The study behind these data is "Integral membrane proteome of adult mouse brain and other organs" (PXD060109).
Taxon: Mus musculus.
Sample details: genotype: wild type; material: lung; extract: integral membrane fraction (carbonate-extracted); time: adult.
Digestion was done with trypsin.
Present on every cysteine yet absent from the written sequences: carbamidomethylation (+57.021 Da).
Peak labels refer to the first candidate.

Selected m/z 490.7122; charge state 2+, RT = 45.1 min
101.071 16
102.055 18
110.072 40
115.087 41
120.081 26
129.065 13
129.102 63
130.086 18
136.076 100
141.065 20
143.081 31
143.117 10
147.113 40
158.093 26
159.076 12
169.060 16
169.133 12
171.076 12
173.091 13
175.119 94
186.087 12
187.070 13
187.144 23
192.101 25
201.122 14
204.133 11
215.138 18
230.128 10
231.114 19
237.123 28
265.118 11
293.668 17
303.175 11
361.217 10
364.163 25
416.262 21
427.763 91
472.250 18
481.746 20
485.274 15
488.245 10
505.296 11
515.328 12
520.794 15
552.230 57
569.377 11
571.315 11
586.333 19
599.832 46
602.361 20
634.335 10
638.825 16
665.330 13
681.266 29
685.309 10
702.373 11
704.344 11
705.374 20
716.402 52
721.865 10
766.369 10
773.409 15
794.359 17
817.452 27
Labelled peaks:
102.055	E immonium
129.102	y1-H2O
130.086	y1-NH3
147.113	y1
159.076	a2
169.060	b2-H2O
187.070	b2
204.133	y2
364.163	y3
552.230	y5
681.266	y6
794.359	y7
Potential peptides:
#1 ADLEGMCGK (firm)
Formula: C38H65N11O15S2
Precursor error: -0.5 ppm
Backbone bonds with an ion: 6 of 8
Measured neutral mass: 979.410 Da